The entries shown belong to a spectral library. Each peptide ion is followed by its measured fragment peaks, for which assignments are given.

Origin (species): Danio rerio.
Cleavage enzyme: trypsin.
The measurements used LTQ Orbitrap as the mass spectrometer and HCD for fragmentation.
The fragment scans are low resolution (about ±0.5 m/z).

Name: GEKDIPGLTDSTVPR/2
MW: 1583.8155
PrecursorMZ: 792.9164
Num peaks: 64
129.1 23
147.1 6
173.2 6
175.2 6 y1
187.1 7 b2
255.1 15 y2-NH3
257.1 7
258.1 9
262.1 11
272.4 7 y2
297.1 6 b3-H2O
314.2 12
333.6 7
357.4 8
359.1 9
383.2 9
386.4 8
418.2 8
430.4 13 b4
458.5 7
461.6 9
488.0 12
497.2 6
515.2 23 a5
543.3 24 b5
566.3 26
567.1 14
574.5 12
588.0 13
633.2 16
634.2 15
656.5 13
663.3 19
672.9 18
699.5 11
721.8 10
760.9 10
775.4 32 y7
776.2 11 y7 M+1
812.2 5
882.5 8
883.6 12
927.7 12
941.5 7
942.3 7
945.5 8 y9
964.8 8
983.6 16
1001.5 7
1038.7 6
1042.4 100 y10
1043.6 15 y10 M+1
1065.5 6
1081.3 6
1135.5 9
1136.9 5
1140.5 5
1155.5 7 y11
1167.5 6
1184.8 8
1249.7 5
1270.7 6 y12
1309.5 8
1314.6 5
Assignment confidence: 99%

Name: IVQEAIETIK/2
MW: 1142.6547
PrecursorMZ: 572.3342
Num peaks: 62
136.1 47
147.1 20 y1
162.1 21
175.2 18
183.2 11
185.1 97 a2
213.1 40 b2
215.2 20
230.2 16
260.2 17 y2
265.2 26
291.1 15
301.2 12
313.2 12 a3
341.3 16 b3
359.3 15
361.3 25 y3
397.2 22
423.8 18
435.3 15
457.4 66
466.3 23 y8 2+
472.4 18 y4-H2O
490.3 39 y4
540.4 34
554.4 25
563.5 49 prec-H2O 2+
603.4 21 y5
645.4 12
672.3 12
674.4 35 y6
687.2 12
690.4 13
706.9 11
723.5 7
750.7 9
754.4 13
755.4 7
786.7 7
803.4 62 y7
804.4 23 y7 M+1
807.4 24
814.5 14
850.4 22
851.4 29
913.6 22
914.5 38 y8-NH3
915.4 25 y8-NH3 M+1
931.5 100 y8
932.6 47 y8 M+1
980.5 9 b9-NH3
1011.6 3
1017.5 2
1030.6 25 y9
1031.6 16 y9 M+1
1045.8 3
1071.5 3
1101.6 1
1113.3 1
1122.5 1
1135.5 2
1142.6 2
Assignment confidence: 99%

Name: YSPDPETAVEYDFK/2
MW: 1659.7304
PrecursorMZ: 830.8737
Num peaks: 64
136.2 29
147.1 7 y1
173.1 10
178.0 8
185.2 16
213.1 67
223.1 29 a2
227.2 12
240.2 10
251.3 29
294.1 27 y2
300.3 12
301.2 8
399.2 17
411.2 8
427.2 9
439.5 9
472.2 6
498.7 9
515.4 14
516.9 15
540.1 13
572.0 22
590.8 20 y10-H2O 2+
599.9 61 y10 2+
600.7 15
602.4 10
635.3 13
652.4 15
661.5 10
692.3 11
701.3 17 y5
705.7 34 y12 2+
706.5 18
730.3 13
749.3 12 y13 2+
799.4 15
800.3 30 y6
801.3 11 y6 M+1
813.4 10
871.4 18 y7
905.4 12
940.4 7
972.4 42 y8
973.5 19 y8 M+1
997.0 14
997.8 6
1013.7 11
1037.4 8
1038.5 7
1043.4 6
1084.5 15
1101.5 22 y9
1102.4 11 y9 M+1
1118.6 10
1134.5 12
1198.5 100 y10
1199.6 48 y10 M+1
1204.5 9
1205.5 7
1313.7 9 y11
1314.8 7 y11 M+1
1410.7 19 y12
1411.6 15 y12 M+1
Assignment confidence: 99%